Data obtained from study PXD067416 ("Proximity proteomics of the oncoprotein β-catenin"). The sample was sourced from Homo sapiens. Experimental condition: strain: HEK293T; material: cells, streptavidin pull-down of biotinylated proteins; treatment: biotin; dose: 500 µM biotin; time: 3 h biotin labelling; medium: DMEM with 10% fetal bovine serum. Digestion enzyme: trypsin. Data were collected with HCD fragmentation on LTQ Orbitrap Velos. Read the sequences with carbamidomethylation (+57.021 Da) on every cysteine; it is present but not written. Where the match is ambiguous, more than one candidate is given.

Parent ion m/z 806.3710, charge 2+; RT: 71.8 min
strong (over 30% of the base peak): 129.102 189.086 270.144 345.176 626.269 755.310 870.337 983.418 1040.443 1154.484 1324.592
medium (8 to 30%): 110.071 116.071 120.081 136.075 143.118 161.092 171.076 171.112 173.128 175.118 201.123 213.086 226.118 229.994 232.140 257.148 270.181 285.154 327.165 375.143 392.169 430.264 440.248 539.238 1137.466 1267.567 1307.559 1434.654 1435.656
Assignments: 175.118 y1+; 232.140 y2+; 392.169 y3+; 539.238 y4+; 626.269 y5+; 755.310 y6+; 870.337 y7+; 983.418 y8+; 1040.443 y9+; 1154.484 y10+; 1267.567 y11+; 1324.592 y12+; 189.086 b2+; 345.176 b4+; 375.143 y3-NH3+; 1137.466 y10-NH3+; 1307.559 y12-NH3+; 171.076 b2-H2O+; 270.144 b3-H2O+; 327.165 b4-H2O+; 440.248 b5-H2O+; 161.092 a2+; 143.118 int GL-CO; 171.112 int GL; 173.128 int TV-CO; 201.123 int TV; 270.181 int VGL; 285.154 int GLN; 120.081 immonium F
Putative peptide: STVGLNGLDESFCGR
Chance of being right: 99%
Chemical formula: C66H106N20O25S
Calculated mass: 1610.7359 Da
Error: -5.2 ppm
Bond coverage: 13 of 14
Protein's organism: Homo sapiens
Order not shown by the fragments: S1-T2